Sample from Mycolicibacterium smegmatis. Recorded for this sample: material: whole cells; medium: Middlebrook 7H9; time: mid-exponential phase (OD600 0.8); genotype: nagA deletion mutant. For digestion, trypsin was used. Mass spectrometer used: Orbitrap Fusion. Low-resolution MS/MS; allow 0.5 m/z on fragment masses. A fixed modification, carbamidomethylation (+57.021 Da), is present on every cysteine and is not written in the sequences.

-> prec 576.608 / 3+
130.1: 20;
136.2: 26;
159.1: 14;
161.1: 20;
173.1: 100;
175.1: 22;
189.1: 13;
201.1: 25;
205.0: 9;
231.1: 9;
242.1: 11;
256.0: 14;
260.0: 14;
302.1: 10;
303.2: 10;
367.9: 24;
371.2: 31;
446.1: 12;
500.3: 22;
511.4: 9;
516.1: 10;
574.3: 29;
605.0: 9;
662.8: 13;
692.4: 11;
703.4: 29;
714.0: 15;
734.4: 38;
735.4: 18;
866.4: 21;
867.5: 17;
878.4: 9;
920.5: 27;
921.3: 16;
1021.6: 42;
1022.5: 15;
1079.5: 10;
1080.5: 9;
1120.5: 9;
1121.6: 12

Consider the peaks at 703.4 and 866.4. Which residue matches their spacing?
A residue mass of 163.1, that of tyrosine (Y), matches the observed gap of 163.0.

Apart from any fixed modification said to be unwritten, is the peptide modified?
No.

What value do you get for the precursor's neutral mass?
1726.802 Da, calculated as (m/z − 1.00728) × 3.

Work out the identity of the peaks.
303.2,y2
574.3,y5
703.4,y6
866.4,y7
1079.5,y9
605.0,y10++
189.1,b2
130.1,y1-NH3
500.3,y4-NH3
161.1,a2
136.2,imm Y

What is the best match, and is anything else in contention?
{"TSETTENVYEGVDRK": "99%"}

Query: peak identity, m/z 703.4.
For m/z 703.4, the assignment is y6: the last 6 residues (EGVDRK), charge 1+.